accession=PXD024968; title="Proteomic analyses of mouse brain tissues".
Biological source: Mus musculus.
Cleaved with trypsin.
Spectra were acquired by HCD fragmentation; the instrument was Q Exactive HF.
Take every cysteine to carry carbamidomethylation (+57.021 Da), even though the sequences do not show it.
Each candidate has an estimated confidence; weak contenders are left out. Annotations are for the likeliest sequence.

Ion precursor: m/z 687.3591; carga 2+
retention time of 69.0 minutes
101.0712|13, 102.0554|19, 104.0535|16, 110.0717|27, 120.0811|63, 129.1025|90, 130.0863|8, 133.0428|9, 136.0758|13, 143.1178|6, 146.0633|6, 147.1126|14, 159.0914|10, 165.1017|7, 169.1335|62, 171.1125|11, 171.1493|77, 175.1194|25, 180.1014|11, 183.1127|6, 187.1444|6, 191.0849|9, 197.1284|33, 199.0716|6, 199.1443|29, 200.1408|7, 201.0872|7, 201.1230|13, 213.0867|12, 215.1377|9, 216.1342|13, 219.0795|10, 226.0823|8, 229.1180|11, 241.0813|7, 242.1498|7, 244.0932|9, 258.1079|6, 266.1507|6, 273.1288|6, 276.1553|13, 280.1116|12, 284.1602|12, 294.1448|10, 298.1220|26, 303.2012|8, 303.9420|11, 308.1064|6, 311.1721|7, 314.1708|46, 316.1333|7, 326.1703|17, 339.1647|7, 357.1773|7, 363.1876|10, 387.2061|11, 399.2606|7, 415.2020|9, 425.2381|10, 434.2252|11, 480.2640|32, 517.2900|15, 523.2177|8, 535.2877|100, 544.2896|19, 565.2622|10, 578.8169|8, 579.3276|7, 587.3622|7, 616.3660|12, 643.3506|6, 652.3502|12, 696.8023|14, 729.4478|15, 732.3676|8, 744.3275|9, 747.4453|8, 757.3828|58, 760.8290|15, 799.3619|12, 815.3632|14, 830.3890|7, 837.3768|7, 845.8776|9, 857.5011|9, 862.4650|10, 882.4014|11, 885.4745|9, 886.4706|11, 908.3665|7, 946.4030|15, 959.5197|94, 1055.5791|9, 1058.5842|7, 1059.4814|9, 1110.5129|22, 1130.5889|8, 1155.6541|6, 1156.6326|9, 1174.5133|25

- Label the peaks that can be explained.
  104.0535 M immonium
120.0811 F immonium
129.1025 y1-H2O+
130.0863 y1-NH3+
147.1126 y1+
191.0849 a2+
219.0795 b2+
266.1507 int SPV-H2O
284.1602 int SPV
298.1220 b3-H2O+
316.1333 b3+
326.1703 int PDL
387.2061 a4+
415.2020 b4+
425.2381 int VPDL
480.2640 y9++
535.2877 y5+
747.4453 y7+
862.4650 y8+
959.5197 y9+
1058.5842 y10+
1155.6541 y11+

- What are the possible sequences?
  1) MSPVPDLVPGSFK | 99%
Another precursor seems to contribute: VVDLM[+15.9949]AYMASKE/2 at m/z 686.83, with b2+ 199.1443, y2+ 276.1553, b3+ 314.1708, y3+ 363.1876, y4+ 434.2252, y5+ 565.2622, y7+ 799.3619, y8+ 946.4030, y9+ 1059.4814, y10+ 1174.5133